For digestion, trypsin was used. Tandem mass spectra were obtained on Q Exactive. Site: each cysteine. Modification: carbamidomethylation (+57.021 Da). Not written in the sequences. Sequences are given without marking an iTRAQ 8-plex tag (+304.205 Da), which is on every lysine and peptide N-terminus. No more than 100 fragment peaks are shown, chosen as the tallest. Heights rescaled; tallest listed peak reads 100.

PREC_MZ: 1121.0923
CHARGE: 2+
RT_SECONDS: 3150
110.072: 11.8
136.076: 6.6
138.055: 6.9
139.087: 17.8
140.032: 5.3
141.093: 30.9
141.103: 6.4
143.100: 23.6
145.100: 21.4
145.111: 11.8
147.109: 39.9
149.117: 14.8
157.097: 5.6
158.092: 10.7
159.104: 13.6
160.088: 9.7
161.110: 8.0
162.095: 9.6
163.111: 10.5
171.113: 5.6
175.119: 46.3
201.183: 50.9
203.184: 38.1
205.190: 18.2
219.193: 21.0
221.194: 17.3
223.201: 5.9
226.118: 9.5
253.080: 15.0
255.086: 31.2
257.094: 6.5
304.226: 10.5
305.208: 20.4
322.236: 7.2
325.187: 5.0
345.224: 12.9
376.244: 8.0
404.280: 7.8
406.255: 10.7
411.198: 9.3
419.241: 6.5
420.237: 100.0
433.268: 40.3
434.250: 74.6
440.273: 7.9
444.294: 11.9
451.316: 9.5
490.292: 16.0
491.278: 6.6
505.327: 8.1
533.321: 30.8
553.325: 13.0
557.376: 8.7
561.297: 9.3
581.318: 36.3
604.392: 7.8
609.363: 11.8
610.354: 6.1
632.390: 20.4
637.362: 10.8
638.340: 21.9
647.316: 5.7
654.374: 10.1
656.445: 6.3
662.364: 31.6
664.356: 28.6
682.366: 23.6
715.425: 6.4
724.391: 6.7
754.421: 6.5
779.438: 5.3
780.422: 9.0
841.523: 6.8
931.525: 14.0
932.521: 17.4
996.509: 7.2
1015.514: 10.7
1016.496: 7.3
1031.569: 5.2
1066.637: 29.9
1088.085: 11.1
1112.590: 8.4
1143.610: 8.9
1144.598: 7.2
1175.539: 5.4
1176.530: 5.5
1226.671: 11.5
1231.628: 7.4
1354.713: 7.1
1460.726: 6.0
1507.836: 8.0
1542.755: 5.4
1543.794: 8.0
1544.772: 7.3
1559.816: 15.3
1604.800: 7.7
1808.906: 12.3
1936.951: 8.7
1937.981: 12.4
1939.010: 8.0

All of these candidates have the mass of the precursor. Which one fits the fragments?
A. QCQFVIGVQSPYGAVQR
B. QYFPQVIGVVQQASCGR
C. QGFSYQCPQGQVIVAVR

Answer: C

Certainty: very strong
Ion assignments: 175.119 y1 | 345.224 y3 | 444.294 y4 | 557.376 y5 | 656.445 y6 | 841.523 y8 | 1066.637 y10 | 1226.671 y11 | 1354.713 y12 | 1604.800 y14 | 1808.906 y16 | 433.268 b1 | 490.292 b2 | 637.362 b3 | 724.391 b4 | 1015.514 b6 | 1175.539 b7 | 158.092 y1-NH3 | 609.363 a3 | 1112.590 p-NH3 2+ | 136.076 imm Y